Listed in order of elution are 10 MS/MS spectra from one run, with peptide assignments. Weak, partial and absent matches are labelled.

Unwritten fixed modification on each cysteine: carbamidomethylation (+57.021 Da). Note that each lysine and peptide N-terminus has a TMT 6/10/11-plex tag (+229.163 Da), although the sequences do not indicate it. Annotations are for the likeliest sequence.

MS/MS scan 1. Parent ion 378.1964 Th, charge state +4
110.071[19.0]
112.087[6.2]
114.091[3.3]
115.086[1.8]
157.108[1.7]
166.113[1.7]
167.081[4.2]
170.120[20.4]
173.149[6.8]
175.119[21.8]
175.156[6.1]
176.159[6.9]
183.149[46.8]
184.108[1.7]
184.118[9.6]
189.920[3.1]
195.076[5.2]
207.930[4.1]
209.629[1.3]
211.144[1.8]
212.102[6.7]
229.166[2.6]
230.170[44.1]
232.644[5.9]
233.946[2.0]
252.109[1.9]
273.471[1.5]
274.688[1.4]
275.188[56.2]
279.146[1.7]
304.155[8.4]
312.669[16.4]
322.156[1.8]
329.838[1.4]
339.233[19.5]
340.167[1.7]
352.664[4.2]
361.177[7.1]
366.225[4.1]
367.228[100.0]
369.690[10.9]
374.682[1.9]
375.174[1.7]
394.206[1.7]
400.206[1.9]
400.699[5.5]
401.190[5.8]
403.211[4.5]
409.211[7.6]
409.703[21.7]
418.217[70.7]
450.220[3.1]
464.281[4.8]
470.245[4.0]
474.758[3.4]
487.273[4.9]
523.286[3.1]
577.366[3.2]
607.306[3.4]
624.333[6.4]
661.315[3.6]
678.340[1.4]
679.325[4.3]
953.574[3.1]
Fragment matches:
mz,ion
367.228,b(1)
418.217,y(7)-H3PO4^2
183.149,int(PI-CO)
230.170,cleaved tag
175.119,y(1)
339.233,a(1)
110.071,immonium H
312.669,y(5)-H3PO4^2
369.690,y(6)-H3PO4^2
184.118,b(1)^2
212.102,int(PN)
624.333,y(5)-H3PO4
112.087,immonium R-NH3
232.644,b(2)^2
487.273,y(4)-H3PO4
464.281,b(2)
474.758,y(8)-H3PO4^2
577.366,b(3)
523.286,y(9)-H3PO4^2
252.109,int(NH)
211.144,int(PI)
166.113,y(2)^2
184.108,int(PN-CO)
157.108,y(1)-H2O
209.629,y(3)^2
Plausible peptides:
* HPIPNHS(ph)SRR: medium, 70%
* HPIPNHSS(ph)RR: very low, 30%
Source protein: Uncharacterized protein (CHLRE_16g682850v5, A0A2K3CUY1)
Measured neutral mass: 1508.756 Da

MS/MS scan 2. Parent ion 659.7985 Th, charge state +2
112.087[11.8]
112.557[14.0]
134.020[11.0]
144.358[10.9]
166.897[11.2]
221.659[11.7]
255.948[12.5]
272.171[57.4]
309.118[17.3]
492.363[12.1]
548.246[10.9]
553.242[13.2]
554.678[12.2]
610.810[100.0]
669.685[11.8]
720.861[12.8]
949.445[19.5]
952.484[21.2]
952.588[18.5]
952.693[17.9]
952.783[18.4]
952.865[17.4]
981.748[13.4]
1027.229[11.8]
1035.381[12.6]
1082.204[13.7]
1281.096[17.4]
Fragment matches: no assignments
Plausible peptides: unidentified
Measured neutral mass: 1317.582 Da

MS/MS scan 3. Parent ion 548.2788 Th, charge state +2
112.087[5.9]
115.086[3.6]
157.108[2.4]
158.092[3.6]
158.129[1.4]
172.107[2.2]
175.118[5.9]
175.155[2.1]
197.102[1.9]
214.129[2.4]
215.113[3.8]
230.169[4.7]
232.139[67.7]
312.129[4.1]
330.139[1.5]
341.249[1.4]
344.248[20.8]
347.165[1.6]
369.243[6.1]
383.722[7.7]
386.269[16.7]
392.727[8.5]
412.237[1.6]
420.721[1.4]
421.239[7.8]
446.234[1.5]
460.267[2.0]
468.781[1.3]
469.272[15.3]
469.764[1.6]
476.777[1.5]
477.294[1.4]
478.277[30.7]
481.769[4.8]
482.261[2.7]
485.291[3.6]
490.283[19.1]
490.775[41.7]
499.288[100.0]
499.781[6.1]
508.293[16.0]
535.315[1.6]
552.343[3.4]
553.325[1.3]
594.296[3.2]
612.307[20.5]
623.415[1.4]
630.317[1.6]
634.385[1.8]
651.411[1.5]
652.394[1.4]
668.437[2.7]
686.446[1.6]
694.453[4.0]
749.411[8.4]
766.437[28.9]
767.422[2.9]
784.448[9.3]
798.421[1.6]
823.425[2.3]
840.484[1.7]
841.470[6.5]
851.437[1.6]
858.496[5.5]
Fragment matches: no assignments
Plausible peptides: not identified
Measured neutral mass: 1094.543 Da

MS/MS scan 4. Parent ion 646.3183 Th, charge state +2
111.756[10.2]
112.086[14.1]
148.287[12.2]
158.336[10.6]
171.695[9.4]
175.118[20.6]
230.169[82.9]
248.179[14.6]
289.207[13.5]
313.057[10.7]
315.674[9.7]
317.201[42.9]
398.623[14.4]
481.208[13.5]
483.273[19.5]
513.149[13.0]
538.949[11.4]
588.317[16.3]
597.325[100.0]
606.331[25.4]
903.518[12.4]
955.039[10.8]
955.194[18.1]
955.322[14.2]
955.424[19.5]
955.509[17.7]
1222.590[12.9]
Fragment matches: no assignments
Plausible peptides: not identified
Measured neutral mass: 1290.622 Da

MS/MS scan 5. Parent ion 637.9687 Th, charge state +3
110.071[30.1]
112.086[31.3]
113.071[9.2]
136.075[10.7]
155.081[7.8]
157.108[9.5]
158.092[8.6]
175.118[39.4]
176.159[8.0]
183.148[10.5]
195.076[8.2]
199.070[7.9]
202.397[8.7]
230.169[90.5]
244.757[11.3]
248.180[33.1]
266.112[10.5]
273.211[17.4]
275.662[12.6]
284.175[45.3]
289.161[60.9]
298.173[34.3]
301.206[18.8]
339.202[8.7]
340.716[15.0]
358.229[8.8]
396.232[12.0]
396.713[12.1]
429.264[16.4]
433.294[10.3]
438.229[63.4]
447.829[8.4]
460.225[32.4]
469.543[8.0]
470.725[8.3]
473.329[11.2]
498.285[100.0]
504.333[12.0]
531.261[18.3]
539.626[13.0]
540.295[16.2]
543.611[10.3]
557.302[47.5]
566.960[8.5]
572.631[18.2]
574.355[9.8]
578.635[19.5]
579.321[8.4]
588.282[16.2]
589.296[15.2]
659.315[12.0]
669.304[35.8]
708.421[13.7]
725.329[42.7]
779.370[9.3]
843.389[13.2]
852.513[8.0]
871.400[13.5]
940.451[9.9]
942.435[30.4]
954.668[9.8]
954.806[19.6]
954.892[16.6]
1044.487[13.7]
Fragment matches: no assignments
Plausible peptides: no confident match
Measured neutral mass: 1910.884 Da

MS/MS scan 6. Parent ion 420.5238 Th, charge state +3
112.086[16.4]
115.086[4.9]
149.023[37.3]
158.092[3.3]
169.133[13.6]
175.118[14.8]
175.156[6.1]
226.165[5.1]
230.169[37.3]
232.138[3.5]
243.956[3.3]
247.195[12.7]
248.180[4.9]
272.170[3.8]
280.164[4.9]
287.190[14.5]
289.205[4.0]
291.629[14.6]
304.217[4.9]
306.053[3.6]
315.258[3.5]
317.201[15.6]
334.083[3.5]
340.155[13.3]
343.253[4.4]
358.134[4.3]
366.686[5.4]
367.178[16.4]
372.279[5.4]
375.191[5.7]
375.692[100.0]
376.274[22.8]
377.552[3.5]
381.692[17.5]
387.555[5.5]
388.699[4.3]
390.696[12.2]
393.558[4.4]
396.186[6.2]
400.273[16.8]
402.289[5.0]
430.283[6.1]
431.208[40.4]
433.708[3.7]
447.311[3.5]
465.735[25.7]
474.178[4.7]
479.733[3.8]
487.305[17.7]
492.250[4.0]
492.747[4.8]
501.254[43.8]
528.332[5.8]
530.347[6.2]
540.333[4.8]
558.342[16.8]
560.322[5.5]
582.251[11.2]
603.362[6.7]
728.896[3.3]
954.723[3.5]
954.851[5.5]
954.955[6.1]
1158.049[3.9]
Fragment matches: no assignments
Plausible peptides: unidentified
Measured neutral mass: 1258.550 Da

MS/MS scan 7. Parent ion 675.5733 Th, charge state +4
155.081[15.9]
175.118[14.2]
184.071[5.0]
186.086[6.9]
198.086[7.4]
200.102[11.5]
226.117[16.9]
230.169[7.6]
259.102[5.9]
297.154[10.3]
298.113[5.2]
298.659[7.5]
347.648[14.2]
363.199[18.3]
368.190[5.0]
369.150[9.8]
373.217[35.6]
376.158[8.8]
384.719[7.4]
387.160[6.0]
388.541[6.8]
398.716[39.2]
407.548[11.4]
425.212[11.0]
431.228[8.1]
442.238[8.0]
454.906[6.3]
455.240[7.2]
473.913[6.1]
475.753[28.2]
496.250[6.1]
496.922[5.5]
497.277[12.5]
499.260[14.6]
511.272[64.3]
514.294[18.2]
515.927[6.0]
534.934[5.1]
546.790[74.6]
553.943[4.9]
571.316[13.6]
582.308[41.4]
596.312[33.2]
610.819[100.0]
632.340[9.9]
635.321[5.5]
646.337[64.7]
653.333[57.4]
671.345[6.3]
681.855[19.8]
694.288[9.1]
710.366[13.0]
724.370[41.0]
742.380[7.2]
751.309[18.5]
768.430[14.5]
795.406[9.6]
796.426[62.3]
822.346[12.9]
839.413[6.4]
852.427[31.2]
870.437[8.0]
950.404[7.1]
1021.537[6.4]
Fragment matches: no assignments
Plausible peptides: unknown
Measured neutral mass: 2698.264 Da

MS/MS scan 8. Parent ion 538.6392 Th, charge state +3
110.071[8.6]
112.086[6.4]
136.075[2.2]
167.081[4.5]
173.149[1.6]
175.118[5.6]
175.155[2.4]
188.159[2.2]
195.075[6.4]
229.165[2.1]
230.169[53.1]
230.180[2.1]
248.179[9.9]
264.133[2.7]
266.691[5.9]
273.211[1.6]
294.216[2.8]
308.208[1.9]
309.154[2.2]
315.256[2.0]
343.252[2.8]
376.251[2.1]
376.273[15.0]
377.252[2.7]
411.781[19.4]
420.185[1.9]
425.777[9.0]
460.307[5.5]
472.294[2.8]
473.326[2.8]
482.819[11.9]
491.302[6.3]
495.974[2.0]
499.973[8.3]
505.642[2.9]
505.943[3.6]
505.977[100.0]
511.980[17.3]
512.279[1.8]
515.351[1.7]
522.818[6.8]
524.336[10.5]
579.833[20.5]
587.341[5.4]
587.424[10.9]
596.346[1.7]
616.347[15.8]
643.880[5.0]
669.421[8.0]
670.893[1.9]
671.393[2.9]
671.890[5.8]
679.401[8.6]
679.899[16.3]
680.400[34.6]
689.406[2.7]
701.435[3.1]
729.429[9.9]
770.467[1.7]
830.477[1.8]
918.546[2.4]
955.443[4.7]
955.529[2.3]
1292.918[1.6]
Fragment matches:
mz,ion
505.977,precursor-H3PO4^3
230.169,cleaved tag
616.347,b(4)
376.273,y(1)
729.429,b(5)
522.818,y(8)-H3PO4^2
112.086,immonium R-NH3
266.691,y(2)^2
587.341,y(9)-H3PO4^2
701.435,a(5)
472.294,b(2)
343.252,b(1)
315.256,a(1)
308.208,y(3)-H3PO4^2
830.477,b(6)
515.351,y(2)-NH3
Plausible peptides:
* LESGLTAT(ph)RK: fairly high, 95%
Mods: phosphorylation on T8
Elemental formula: C61[13C]8H123N16[15N]2O23P
Theoretical neutral mass: 1612.8955 Da
Cleavages seen: 7 of 9
Measured neutral mass: 1612.896 Da
Residues the ladder does not order: S3-G4, A7-T8

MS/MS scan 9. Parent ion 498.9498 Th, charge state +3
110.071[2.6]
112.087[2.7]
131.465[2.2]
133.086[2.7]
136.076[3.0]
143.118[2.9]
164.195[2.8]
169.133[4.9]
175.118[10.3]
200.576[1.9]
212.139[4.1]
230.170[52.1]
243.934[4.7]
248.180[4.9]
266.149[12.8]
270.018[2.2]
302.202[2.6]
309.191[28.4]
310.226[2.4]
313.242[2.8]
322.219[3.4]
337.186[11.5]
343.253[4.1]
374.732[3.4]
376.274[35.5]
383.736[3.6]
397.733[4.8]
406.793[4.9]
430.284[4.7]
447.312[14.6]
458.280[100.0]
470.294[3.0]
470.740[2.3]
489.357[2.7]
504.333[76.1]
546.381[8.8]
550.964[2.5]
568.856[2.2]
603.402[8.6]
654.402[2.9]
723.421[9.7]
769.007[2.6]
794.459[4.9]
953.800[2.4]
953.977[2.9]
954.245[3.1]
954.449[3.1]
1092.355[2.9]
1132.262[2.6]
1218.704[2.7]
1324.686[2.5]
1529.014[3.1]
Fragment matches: no assignments
Plausible peptides: unidentified
Measured neutral mass: 1493.828 Da

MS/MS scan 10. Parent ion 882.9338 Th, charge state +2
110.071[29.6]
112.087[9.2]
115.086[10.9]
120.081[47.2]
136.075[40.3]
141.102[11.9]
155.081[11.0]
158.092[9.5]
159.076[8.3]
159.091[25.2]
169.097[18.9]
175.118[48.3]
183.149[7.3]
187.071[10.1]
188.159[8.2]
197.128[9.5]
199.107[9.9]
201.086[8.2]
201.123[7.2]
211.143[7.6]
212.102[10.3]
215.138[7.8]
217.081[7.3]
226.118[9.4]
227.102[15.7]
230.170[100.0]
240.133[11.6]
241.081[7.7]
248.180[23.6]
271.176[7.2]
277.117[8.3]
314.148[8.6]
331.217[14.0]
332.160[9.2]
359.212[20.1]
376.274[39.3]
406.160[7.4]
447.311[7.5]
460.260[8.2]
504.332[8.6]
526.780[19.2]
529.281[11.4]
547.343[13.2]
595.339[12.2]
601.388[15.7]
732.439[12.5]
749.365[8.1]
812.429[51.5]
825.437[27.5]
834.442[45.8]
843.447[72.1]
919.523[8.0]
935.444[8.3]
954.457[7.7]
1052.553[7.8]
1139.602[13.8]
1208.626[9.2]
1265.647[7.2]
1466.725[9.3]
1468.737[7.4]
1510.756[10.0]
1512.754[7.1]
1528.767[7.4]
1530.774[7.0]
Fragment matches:
mz,ion
230.170,cleaved tag
175.118,y(1)
120.081,immonium F
136.075,immonium Y
159.091,immonium W
359.212,b(1)
331.217,a(1)
732.439,y(6)
529.281,b(3)-H3PO4
158.092,y(1)-NH3
112.087,immonium R-NH3
332.160,int(PFS)
314.148,int(PFS-H2O)
935.444,b(6)-H3PO4
460.260,b(2)
749.365,b(5)-H3PO4
271.176,y(2)-NH3
Plausible peptides:
* ETS(ph)GYWPFSILR: fairly high, 85%
Mods: phosphorylation on S3
Elemental formula: C77[13C]4H119N17[15N]O24P
Theoretical neutral mass: 1763.8487 Da
Cleavages seen: 4 of 11
Source protein: Uncharacterized protein (CHLRE_17g723950v5, A0A2K3CQJ3)
Measured neutral mass: 1763.853 Da
Residues the ladder does not order: S3-W6, P7-L11

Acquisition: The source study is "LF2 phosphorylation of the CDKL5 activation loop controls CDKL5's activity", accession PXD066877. Source species: Chlamydomonas reinhardtii. Sample details: method: TMT 6-plex, Q Exactive Plus. Proteins were subjected to digestion with trypsin. Fragmented by HCD.